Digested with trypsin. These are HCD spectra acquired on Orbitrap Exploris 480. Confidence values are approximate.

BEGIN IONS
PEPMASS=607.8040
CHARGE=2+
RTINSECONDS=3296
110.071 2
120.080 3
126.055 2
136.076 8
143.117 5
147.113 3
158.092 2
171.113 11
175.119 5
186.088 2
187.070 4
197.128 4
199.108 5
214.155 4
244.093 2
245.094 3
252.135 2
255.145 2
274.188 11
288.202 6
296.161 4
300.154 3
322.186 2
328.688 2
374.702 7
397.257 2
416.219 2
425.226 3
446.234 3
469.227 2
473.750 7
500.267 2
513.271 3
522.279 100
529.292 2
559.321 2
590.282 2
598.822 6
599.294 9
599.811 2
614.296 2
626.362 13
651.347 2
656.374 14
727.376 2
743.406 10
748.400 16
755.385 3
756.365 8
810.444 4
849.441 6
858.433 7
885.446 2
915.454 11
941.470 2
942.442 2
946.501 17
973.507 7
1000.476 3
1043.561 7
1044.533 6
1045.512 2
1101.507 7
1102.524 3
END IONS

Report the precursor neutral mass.
Neutral mass: 1213.593 Da; formula: (m/z − 1.00728) × 2.

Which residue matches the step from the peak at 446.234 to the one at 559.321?
For a gap of 113.087, the match is leucine or isoleucine (L/I), with residue mass 113.084.

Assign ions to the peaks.
a2 143.117; y1-NH3 158.092; b2 171.113; y1 175.119; internal-GEG 244.093; y2 274.188; b3 300.154; y6++ 328.688; y4 446.234; y5 559.321; parent-NH3++ 599.294; y6 656.374; y7 743.406; y8 858.433; y9 915.454; y11 1101.507

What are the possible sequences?
LGEGDSPLGDVR, confident
Likely also present: AVPPTPAYELR (2+), giving y2 288.202; y5 651.347; y6 748.400; y7 849.441; y8 946.501